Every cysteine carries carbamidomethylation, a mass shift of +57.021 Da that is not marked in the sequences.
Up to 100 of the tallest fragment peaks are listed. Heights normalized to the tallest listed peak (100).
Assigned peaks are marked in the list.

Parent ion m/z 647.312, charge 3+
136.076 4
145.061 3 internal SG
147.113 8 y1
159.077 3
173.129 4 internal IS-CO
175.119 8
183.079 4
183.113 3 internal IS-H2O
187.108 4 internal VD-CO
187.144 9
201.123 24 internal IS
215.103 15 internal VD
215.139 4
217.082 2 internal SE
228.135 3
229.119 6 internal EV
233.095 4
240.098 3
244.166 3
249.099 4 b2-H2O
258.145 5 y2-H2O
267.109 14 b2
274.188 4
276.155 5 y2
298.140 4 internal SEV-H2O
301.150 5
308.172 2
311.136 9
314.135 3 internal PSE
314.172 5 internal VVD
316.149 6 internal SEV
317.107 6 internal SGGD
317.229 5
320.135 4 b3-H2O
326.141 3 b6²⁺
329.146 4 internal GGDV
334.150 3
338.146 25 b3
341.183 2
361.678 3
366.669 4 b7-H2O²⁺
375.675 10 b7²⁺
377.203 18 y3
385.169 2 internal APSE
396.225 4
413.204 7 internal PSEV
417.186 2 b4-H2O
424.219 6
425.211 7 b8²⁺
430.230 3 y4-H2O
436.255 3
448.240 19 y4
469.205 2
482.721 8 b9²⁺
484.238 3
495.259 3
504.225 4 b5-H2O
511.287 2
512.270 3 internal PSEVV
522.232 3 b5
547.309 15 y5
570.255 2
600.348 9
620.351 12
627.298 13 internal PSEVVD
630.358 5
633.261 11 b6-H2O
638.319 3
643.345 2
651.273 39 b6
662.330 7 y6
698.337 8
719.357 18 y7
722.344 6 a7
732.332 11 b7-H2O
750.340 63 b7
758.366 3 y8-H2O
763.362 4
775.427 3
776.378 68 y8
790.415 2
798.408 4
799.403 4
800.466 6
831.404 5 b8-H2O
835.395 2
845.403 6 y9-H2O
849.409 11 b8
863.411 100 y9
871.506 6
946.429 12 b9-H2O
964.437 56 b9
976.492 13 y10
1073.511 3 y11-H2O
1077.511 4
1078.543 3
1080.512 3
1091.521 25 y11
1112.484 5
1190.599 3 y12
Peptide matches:
  EHAPSEVVDISGGDVATEK (prob. 0.99)
Mods: none
Elemental formula: C81H130N22O33
Monoisotopic mass: 1938.9171 Da
Matched intensity: 80%
Backbone bonds with an ion: 16 of 18
Residues the ladder does not order: E1-H2, P4-S5

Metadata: The material is from Methylocystis hydrogenophila. Conditions of this sample: strain: SC2; material: cells. The proteins underwent trypsin digestion. Data were collected on Q Exactive.